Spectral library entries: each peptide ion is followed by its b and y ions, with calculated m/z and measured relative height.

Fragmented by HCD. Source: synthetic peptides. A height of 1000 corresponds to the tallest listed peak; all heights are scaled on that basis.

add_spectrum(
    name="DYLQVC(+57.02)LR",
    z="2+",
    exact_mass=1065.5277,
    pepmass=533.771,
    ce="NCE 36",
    Mz=np.array([175.119, 279.098, 288.203, 392.182, 448.234, 547.302, 675.361, 788.445]),
    I=np.array([200, 460, 100, 50, 350, 760, 1000, 700]),
    label=["y1+", "b2+", "y2+", "b3+", "y3+", "y4+", "y5+", "y6+"]
)

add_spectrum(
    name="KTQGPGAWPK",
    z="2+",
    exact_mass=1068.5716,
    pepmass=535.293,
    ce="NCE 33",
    Mz=np.array([147.113, 230.150, 244.166, 285.156, 328.182, 358.208, 413.714, 415.230, 430.245, 462.240, 501.282, 558.303, 640.341, 655.356, 712.378, 826.421, 840.436, 923.473, 941.484]),
    I=np.array([220, 70, 1000, 20, 20, 30, 20, 20, 170, 20, 20, 30, 180, 170, 360, 270, 140, 40, 320]),
    label=["y1+", "b2+", "y2+", "b6++", "y6++", "b3+", "b8++", "b4+", "y3+", "b9++", "y4+", "y5+", "b7+", "y6+", "y7+", "b8+", "y8+", "b9+", "y9+"]
)

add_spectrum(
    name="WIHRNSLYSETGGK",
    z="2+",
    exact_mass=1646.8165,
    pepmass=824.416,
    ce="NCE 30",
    Mz=np.array([147.113, 204.134, 261.156, 362.203, 437.230, 491.246, 535.780, 578.278, 579.296, 593.331, 643.817, 674.834, 694.341, 731.376, 741.341, 751.363, 907.490, 1055.500, 1070.553, 1157.585, 1211.601, 1286.628, 1348.660, 1387.675, 1501.718]),
    I=np.array([350, 450, 780, 1000, 100, 270, 60, 610, 230, 80, 90, 800, 220, 110, 460, 480, 480, 90, 580, 70, 100, 590, 200, 250, 70]),
    label=["y1+", "y2+", "y3+", "y4+", "b3+", "y5+", "b8++", "y6+", "b9++", "b4+", "b10++", "y12++", "b11++", "y13++", "y7+", "b13++", "b7+", "y10+", "b8+", "b9+", "y11+", "b10+", "y12+", "b11+", "b13+"]
)

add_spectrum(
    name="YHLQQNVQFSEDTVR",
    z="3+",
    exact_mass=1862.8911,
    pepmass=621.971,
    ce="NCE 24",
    Mz=np.array([175.119, 274.187, 301.130, 353.672, 375.235, 392.690, 414.214, 427.206, 442.225, 490.262, 491.235, 506.254, 542.272, 579.788, 619.305, 623.304, 670.331, 706.337, 784.374, 853.405, 883.442, 981.464, 1011.501, 1080.532]),
    I=np.array([90, 20, 80, 70, 90, 330, 50, 120, 370, 160, 50, 100, 110, 70, 250, 30, 170, 640, 510, 1000, 310, 400, 180, 30]),
    label=["y1+", "y2+", "b2+", "y6++", "y3+", "b6++", "b3+", "y7++", "b7++", "y4+", "y8++", "b8++", "b4+", "b9++", "y5+", "b10++", "b5+", "y6+", "b6+", "y7+", "b7+", "y8+", "b8+", "y9+"]
)

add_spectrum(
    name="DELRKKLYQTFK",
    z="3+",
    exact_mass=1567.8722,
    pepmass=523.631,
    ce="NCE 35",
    Mz=np.array([147.113, 245.077, 294.181, 343.679, 385.730, 395.229, 400.221, 442.272, 464.269, 514.262, 523.287, 528.316, 587.833, 606.367, 638.356, 642.357, 662.909, 686.351, 711.891, 727.430, 770.452, 799.435, 883.536, 927.530, 1046.599]),
    I=np.array([1000, 470, 430, 70, 760, 400, 50, 990, 130, 210, 590, 40, 230, 160, 560, 400, 680, 930, 490, 90, 260, 620, 90, 50, 60]),
    label=["y1+", "b2+", "y2+", "y5++", "b6++", "y3+", "y6++", "b7++", "y7++", "b4+", "y4+", "y8++", "b9++", "y9++", "b10++", "b5+", "y10++", "y5+", "b11++", "y11++", "b6+", "y6+", "b7+", "y7+", "b8+"]
)

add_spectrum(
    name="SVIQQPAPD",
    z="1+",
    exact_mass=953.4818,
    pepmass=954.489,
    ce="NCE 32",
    Mz=np.array([187.108, 231.098, 300.192, 302.135, 399.187, 428.250, 527.246, 556.309, 653.362, 724.399]),
    I=np.array([130, 1000, 150, 110, 350, 150, 80, 160, 60, 50]),
    label=["b2+", "y2+", "b3+", "y3+", "y4+", "b4+", "y5+", "b5+", "b6+", "b7+"]
)

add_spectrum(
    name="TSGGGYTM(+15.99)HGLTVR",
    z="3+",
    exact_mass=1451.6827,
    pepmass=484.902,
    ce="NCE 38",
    Mz=np.array([175.119, 189.087, 274.187, 341.703, 375.235, 415.221, 465.745, 488.319, 545.341, 547.277, 575.787, 604.298, 632.809, 676.325, 682.399, 829.435, 930.483]),
    I=np.array([380, 250, 90, 360, 190, 60, 120, 150, 1000, 30, 50, 50, 70, 10, 790, 80, 70]),
    label=["y1+", "b2+", "y2+", "y6++", "y3+", "y7++", "y8++", "y4+", "y5+", "y9++", "y10++", "y11++", "y12++", "y13++", "y6+", "y7+", "y8+"]
)

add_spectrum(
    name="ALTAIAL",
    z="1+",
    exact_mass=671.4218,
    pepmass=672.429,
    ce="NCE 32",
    Mz=np.array([185.128, 203.139, 286.176, 357.213, 470.297, 541.334]),
    I=np.array([301, 96, 589, 1000, 219, 96]),
    label=["b2+", "y2+", "b3+", "b4+", "b5+", "b6+"]
)